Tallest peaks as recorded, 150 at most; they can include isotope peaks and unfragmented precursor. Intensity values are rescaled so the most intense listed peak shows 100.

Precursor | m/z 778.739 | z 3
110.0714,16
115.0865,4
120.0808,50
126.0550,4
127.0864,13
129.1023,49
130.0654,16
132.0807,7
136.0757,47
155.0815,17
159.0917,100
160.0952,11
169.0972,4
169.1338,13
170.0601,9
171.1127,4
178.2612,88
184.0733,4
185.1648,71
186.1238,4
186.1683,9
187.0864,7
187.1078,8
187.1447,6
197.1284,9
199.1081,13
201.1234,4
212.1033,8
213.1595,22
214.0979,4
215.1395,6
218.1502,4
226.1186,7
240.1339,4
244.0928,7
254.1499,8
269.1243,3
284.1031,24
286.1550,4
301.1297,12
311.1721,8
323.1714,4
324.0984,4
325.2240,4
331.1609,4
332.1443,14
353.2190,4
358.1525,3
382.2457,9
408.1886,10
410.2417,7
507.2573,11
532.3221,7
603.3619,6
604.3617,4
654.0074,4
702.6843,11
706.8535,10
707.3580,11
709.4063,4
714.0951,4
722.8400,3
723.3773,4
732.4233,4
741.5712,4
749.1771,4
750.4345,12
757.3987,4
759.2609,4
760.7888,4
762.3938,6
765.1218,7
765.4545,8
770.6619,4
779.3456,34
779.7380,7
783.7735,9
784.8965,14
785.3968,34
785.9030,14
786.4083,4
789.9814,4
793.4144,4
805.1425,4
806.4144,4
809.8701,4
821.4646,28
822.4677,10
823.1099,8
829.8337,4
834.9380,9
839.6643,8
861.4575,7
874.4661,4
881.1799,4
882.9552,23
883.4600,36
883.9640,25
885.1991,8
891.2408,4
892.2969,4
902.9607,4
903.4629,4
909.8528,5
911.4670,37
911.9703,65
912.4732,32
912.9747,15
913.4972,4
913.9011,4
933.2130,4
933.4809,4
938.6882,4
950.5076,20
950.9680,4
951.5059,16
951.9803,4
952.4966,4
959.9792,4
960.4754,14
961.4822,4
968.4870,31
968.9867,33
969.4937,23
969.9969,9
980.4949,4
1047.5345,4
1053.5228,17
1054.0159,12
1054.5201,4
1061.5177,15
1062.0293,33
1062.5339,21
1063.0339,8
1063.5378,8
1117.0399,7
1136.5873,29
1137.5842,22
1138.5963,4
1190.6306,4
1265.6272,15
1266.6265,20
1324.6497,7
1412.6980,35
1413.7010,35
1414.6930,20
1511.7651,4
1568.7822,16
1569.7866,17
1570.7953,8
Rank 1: IVWNGPVGVFEWEAFARGTKA (confidence 0.99)
Modifications: none | Molecular formula: C111H160N28O28 | Theoretical neutral mass: 2333.1957 Da | Bonds covered: 15 of 20 | From protein: Phosphoglycerate kinase 1 (PGK1, P00558) | Residues: 334-354 | Neutral mass: 2333.195 Da | Residues the ladder does not order: I1-V2, P6-V7, R17-T19, K20-A21
Explained peaks: imm(W) at 159.09 | a2 at 185.16 | y17^2+ isotope at 911.97 | imm(F) at 120.08 | y17^2+ at 911.47 | y16^2+ isotope at 883.46 | y12 at 1412.70 | y12 isotope at 1413.70 | y18^2+ isotope at 968.99 | y17^2+ 2nd isotope at 912.47 | y18^2+ at 968.49 | y10 at 1136.59 | y8 at 821.46 | y16^2+ 2nd isotope at 883.96 | y18^2+ 2nd isotope at 969.49 | y16^2+ at 882.96 | y10 isotope at 1137.58 | b2 at 213.16 | y12 2nd isotope at 1414.69 | y9 at 950.51 | y11 isotope at 1266.63 | y14 isotope at 1569.79 | y14 at 1568.78 | y9 isotope at 951.51 | y17^2+ 3rd isotope at 912.97 | y11 at 1265.63 | y19^2+ at 1061.52 | y14^2+ at 784.90 | y7 at 750.43 | imm(W) isotope at 160.10 | y12^2+ isotope at 707.36 | y8 isotope at 822.47 | y12^2+ at 706.85 | a2 isotope at 186.17 | y18^2+ 3rd isotope at 970.00 | internal GPV at 254.15 | internal GPVG at 311.17 | y14 2nd isotope at 1570.80 | y5 at 532.32 | y6 at 603.36 | internal PVGV at 353.22 | y10 2nd isotope at 1138.60 | y2-NH3 at 201.12 | y18-NH3^2+ at 959.98 | y17-NH3^2+ isotope at 903.46 | y6 isotope at 604.36 | b8-NH3 at 806.41 | y17-NH3^2+ at 902.96 | y9-NH3 at 933.48 | y13 at 1511.77 | y2 at 218.15 | y7-H2O at 732.42 | internal WNG at 358.15 | internal NGP at 269.12

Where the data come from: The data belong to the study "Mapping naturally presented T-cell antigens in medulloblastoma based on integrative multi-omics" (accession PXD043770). Material from Homo sapiens was analysed. Enzyme: none (no digestion step). Instrument: Orbitrap Fusion Lumos (fragmentation by HCD).